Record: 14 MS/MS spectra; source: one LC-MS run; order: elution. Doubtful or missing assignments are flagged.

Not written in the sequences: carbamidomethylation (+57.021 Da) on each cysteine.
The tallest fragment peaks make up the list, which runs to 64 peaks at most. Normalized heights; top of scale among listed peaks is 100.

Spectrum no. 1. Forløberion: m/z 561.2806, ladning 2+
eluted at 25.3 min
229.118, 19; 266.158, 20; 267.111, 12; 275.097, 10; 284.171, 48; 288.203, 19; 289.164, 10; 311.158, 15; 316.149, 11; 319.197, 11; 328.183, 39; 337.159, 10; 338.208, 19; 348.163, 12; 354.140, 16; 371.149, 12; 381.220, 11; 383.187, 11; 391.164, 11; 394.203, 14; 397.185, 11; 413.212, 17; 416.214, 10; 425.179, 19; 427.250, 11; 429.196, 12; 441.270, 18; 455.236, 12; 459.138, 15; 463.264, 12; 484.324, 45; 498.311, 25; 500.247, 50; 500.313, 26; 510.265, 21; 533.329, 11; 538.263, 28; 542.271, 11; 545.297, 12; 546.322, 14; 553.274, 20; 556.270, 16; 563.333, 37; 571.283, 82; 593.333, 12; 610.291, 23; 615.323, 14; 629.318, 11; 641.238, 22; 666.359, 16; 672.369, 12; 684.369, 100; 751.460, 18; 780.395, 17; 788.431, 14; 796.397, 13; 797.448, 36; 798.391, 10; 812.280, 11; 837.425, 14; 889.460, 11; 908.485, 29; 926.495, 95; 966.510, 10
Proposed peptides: no reliable match

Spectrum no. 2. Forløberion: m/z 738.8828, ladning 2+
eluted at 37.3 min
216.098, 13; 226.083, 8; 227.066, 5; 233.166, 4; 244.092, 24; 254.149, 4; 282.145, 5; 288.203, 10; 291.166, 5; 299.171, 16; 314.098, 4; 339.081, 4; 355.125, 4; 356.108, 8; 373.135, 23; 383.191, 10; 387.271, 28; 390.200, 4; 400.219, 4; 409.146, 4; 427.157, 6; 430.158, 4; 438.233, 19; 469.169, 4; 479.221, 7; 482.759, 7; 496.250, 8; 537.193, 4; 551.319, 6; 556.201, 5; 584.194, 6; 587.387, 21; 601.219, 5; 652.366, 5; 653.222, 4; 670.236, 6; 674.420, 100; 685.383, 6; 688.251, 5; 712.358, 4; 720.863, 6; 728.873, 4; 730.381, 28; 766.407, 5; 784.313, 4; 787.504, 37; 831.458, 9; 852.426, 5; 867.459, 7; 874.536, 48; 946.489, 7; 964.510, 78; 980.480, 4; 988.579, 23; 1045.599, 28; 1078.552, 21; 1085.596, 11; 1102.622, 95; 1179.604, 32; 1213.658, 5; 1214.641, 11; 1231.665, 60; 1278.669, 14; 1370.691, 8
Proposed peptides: unassigned
A peptide near this m/z would explain some peaks: NEEGGNSISTVVLR [z=2] - b2 244.092, y2 288.203, b3 373.135, y3 387.271, b4 430.158, y5 587.387, b6 601.219, y6 674.420, b7 688.251, y7 787.504, y8 874.536, y9 988.579, y10 1045.599, y11 1102.622, y12 1231.665

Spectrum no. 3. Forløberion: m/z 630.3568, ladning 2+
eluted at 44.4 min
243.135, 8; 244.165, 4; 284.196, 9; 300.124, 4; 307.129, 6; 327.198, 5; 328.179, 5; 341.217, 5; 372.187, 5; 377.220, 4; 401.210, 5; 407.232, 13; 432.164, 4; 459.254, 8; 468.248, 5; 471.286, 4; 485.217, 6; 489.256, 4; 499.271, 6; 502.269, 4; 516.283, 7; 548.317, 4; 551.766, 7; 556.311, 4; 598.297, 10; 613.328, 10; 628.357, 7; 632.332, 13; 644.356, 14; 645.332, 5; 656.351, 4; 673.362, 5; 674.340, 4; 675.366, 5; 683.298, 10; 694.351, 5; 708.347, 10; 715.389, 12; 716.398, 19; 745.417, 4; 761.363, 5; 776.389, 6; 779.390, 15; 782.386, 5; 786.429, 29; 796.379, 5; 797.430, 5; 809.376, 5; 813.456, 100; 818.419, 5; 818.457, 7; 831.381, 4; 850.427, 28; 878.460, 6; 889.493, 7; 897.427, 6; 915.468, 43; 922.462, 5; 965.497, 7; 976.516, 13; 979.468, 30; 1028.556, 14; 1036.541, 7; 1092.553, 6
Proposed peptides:
  GILYPSINNIR 0.55
  anything else 0.45
Ions assigned:
243.135, 8 ?; 244.165, 4 ?; 284.196, 9 b3; 300.124, 4 ?; 307.129, 6 ?; 327.198, 5 ?; 328.179, 5 ?; 341.217, 5 ?; 372.187, 5 ?; 377.220, 4 ?; 401.210, 5 ?; 407.232, 13 y7++; 432.164, 4 ?; 459.254, 8 ?; 468.248, 5 ?; 471.286, 4 ?; 485.217, 6 ?; 489.256, 4 ?; 499.271, 6 ?; 502.269, 4 ?; 516.283, 7 y4; 548.317, 4 ?; 551.766, 7 ?; 556.311, 4 ?; 598.297, 10 ?; 613.328, 10 b6-H2O; 628.357, 7 ?; 632.332, 13 ?; 644.356, 14 ?; 645.332, 5 ?; 656.351, 4 ?; 673.362, 5 ?; 674.340, 4 ?; 675.366, 5 ?; 683.298, 10 ?; 694.351, 5 ?; 708.347, 10 ?; 715.389, 12 ?; 716.398, 19 y6; 745.417, 4 ?; 761.363, 5 ?; 776.389, 6 ?; 779.390, 15 ?; 782.386, 5 ?; 786.429, 29 ?; 796.379, 5 ?; 797.430, 5 ?; 809.376, 5 ?; 813.456, 100 y7; 818.419, 5 ?; 818.457, 7 ?; 831.381, 4 ?; 850.427, 28 ?; 878.460, 6 ?; 889.493, 7 ?; 897.427, 6 ?; 915.468, 43 ?; 922.462, 5 ?; 965.497, 7 ?; 976.516, 13 y8; 979.468, 30 ?; 1028.556, 14 ?; 1036.541, 7 ?; 1092.553, 6 ?

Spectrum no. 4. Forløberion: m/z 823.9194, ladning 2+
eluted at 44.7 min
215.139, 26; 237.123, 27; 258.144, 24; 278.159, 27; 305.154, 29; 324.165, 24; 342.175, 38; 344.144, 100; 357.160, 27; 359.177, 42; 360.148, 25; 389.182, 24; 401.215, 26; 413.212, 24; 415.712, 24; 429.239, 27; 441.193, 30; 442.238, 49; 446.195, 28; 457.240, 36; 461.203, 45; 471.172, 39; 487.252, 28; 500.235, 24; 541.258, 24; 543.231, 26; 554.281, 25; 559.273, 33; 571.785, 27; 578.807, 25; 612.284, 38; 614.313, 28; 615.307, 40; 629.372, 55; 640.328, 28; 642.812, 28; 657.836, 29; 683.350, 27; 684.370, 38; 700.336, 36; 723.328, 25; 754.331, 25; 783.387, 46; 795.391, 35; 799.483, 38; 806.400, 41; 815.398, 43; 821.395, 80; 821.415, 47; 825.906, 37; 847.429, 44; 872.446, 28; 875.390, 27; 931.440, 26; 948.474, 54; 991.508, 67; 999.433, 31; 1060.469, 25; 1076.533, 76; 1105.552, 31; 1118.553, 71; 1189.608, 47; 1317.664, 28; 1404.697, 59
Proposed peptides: no confident match

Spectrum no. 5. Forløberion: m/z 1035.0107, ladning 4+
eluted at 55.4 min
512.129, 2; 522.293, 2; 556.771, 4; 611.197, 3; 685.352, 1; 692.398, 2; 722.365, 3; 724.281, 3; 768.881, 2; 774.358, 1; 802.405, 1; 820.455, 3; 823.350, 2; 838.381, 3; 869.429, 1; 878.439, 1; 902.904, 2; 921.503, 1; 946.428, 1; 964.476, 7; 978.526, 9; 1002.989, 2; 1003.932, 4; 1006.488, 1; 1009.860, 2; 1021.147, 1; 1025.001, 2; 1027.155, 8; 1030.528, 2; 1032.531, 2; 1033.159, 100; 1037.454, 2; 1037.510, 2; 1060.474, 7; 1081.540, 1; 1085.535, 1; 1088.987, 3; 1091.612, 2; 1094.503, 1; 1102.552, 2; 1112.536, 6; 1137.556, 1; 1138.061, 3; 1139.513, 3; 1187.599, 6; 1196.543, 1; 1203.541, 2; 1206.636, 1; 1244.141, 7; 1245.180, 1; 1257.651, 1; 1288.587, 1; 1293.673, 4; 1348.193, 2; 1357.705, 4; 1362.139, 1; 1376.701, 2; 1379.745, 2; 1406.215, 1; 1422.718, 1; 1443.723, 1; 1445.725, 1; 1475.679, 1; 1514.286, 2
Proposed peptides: no reliable match

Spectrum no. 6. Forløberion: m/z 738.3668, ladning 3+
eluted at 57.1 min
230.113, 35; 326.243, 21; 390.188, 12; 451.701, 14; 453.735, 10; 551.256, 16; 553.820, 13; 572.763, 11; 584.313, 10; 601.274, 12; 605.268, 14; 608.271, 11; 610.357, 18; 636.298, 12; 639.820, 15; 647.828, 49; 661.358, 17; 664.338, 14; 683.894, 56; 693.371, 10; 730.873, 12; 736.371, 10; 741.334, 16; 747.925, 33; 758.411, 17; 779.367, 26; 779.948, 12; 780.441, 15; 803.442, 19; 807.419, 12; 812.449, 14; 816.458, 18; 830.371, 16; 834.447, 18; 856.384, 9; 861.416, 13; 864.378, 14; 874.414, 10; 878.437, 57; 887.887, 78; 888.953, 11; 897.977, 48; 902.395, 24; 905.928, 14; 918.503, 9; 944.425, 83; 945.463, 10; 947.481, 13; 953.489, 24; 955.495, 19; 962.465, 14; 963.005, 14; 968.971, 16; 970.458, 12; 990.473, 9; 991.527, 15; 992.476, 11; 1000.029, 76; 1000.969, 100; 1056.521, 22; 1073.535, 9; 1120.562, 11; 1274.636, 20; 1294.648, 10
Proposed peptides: no confident match

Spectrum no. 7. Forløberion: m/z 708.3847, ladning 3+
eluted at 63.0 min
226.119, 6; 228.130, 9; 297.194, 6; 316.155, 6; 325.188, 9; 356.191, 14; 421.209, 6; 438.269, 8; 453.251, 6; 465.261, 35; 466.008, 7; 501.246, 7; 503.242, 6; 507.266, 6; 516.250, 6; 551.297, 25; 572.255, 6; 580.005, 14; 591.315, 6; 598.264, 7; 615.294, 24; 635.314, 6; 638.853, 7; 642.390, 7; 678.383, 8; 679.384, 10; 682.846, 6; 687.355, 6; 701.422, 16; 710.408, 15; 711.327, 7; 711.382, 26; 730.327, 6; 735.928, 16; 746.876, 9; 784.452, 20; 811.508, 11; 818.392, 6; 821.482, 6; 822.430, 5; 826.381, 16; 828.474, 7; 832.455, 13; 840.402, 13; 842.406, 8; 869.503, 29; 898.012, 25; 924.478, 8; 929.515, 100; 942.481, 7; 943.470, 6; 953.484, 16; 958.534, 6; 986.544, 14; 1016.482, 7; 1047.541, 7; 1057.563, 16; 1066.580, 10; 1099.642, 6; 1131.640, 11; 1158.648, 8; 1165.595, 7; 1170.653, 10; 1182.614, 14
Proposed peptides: none found

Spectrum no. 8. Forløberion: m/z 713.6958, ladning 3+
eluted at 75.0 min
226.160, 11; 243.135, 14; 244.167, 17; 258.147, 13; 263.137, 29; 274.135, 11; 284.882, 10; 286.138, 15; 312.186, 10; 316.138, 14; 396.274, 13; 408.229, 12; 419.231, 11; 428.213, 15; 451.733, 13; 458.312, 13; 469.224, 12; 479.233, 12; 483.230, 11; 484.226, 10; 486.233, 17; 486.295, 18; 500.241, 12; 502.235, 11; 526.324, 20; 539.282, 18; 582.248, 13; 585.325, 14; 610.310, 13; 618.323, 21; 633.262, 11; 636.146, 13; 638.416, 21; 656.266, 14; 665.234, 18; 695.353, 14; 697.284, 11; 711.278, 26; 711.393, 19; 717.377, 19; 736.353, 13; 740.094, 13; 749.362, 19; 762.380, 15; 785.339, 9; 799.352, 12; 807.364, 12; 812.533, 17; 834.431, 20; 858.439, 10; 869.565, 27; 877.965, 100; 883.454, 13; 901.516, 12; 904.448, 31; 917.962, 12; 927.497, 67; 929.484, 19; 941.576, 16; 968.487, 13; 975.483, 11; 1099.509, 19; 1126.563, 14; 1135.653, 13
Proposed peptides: unidentified

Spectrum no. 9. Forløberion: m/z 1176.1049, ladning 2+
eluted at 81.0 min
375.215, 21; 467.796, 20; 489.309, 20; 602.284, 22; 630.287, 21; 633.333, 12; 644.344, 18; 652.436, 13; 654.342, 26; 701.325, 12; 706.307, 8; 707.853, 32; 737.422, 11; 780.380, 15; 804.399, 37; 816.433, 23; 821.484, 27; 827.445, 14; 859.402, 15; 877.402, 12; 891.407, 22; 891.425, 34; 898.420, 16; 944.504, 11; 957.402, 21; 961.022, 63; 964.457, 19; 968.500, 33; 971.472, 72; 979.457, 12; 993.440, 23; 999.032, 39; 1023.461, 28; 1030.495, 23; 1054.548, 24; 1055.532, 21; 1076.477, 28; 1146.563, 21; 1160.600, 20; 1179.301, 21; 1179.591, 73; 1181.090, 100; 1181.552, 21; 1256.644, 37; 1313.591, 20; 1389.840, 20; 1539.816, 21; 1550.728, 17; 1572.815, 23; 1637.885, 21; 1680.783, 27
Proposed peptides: no peptide assigned

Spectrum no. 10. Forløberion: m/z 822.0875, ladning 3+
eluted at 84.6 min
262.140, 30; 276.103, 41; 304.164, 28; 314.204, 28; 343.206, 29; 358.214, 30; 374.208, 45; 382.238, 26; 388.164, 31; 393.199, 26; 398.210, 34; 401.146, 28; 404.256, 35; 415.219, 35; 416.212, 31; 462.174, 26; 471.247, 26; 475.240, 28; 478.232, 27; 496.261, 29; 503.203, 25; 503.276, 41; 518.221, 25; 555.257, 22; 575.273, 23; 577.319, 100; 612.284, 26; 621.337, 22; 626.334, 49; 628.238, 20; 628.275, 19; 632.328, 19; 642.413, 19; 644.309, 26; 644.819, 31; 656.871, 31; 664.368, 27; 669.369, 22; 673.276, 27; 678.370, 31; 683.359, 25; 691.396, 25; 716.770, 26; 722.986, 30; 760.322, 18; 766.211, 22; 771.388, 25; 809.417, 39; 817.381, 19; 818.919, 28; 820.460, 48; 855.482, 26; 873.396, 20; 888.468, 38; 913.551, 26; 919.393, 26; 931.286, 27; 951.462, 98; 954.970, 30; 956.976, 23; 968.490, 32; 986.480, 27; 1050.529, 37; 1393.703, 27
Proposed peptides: not identified

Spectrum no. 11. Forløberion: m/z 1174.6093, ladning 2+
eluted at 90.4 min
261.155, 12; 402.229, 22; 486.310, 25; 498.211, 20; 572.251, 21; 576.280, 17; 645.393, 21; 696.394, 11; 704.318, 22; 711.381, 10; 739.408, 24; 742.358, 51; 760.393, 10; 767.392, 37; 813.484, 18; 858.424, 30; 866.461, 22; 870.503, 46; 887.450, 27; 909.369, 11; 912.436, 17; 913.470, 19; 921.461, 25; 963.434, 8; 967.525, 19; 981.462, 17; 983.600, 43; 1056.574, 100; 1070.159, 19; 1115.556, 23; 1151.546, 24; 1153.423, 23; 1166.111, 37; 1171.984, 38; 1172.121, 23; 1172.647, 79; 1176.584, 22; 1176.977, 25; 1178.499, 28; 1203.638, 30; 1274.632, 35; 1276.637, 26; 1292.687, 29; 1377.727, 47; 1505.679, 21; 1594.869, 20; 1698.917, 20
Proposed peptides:
  DVDSVLQTLSSFPPIVFAGEAR 0.45
  IHHRNLVPLIGYCEEADRR 0.15
  anything else 0.40
More than one peptide fits the precursor and some of the fragments.
Ions assigned (top candidate):
261.155, 12 ?; 402.229, 22 ?; 486.310, 25 ?; 498.211, 20 b5-H2O; 572.251, 21 ?; 576.280, 17 ?; 645.393, 21 ?; 696.394, 11 ?; 704.318, 22 ?; 711.381, 10 ?; 739.408, 24 ?; 742.358, 51 ?; 760.393, 10 ?; 767.392, 37 ?; 813.484, 18 ?; 858.424, 30 b8; 866.461, 22 ?; 870.503, 46 ?; 887.450, 27 ?; 909.369, 11 ?; 912.436, 17 ?; 913.470, 19 ?; 921.461, 25 ?; 963.434, 8 ?; 967.525, 19 ?; 981.462, 17 ?; 983.600, 43 ?; 1056.574, 100 y10; 1070.159, 19 ?; 1115.556, 23 ?; 1151.546, 24 ?; 1153.423, 23 ?; 1166.111, 37 prec-NH3++; 1171.984, 38 ?; 1172.121, 23 ?; 1172.647, 79 ?; 1176.584, 22 ?; 1176.977, 25 ?; 1178.499, 28 ?; 1203.638, 30 y11; 1274.632, 35 b12-H2O; 1276.637, 26 ?; 1292.687, 29 ?; 1377.727, 47 y13; 1505.679, 21 ?; 1594.869, 20 ?; 1698.917, 20 b16

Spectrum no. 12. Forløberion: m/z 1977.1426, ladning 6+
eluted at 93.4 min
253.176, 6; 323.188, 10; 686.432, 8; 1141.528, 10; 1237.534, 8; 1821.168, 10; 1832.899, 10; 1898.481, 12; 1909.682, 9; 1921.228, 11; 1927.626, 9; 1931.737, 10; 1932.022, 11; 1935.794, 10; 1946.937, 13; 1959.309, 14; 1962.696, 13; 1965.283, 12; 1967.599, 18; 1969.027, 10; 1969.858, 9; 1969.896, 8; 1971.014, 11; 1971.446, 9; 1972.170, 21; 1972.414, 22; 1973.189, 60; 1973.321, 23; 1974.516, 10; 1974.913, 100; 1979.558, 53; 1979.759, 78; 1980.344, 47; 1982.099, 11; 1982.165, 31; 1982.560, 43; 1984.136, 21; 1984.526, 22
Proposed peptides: no confident match

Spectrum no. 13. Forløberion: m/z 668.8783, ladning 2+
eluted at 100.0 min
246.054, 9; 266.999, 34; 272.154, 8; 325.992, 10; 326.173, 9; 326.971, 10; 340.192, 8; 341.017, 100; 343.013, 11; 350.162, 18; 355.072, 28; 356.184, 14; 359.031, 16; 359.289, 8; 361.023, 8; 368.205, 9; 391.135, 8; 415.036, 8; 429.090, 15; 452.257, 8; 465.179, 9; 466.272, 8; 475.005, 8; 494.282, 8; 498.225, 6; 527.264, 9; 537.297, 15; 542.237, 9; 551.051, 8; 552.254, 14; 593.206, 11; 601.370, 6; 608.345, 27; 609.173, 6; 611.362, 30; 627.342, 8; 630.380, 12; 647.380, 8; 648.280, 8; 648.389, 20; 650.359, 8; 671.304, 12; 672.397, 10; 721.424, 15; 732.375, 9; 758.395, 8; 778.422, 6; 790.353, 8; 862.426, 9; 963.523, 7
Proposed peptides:
  LFISFIPADSVK 0.55
  anything else 0.45
Ions assigned:
246.054, 9 ?; 266.999, 34 ?; 272.154, 8 ?; 325.992, 10 ?; 326.173, 9 ?; 326.971, 10 ?; 340.192, 8 ?; 341.017, 100 ?; 343.013, 11 ?; 350.162, 18 ?; 355.072, 28 ?; 356.184, 14 ?; 359.031, 16 ?; 359.289, 8 ?; 361.023, 8 ?; 368.205, 9 ?; 391.135, 8 ?; 415.036, 8 ?; 429.090, 15 ?; 452.257, 8 ?; 465.179, 9 ?; 466.272, 8 ?; 475.005, 8 ?; 494.282, 8 ?; 498.225, 6 ?; 527.264, 9 ?; 537.297, 15 ?; 542.237, 9 ?; 551.051, 8 ?; 552.254, 14 ?; 593.206, 11 ?; 601.370, 6 ?; 608.345, 27 b5; 609.173, 6 ?; 611.362, 30 ?; 627.342, 8 ?; 630.380, 12 ?; 647.380, 8 ?; 648.280, 8 ?; 648.389, 20 ?; 650.359, 8 ?; 671.304, 12 ?; 672.397, 10 ?; 721.424, 15 b6; 732.375, 9 ?; 758.395, 8 ?; 778.422, 6 ?; 790.353, 8 ?; 862.426, 9 ?; 963.523, 7 y9

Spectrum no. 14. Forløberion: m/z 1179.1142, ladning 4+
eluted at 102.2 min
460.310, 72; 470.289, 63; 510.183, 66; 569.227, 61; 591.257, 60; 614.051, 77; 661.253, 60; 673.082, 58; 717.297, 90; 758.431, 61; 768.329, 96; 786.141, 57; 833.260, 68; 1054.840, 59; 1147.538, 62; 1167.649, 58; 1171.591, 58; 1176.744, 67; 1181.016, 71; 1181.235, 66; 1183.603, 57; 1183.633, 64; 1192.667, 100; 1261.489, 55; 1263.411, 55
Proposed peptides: no reliable match

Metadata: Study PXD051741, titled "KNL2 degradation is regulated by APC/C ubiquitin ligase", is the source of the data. The origin of the sample is Arabidopsis thaliana. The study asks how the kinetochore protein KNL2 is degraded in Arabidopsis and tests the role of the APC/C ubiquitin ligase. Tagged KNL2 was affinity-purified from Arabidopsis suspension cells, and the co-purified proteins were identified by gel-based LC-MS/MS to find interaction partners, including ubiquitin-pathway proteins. Experimental condition: extract: IgG bead affinity purification, in-gel tryptic digest. Digestion: trypsin. Tandem mass spectra were obtained on maXis.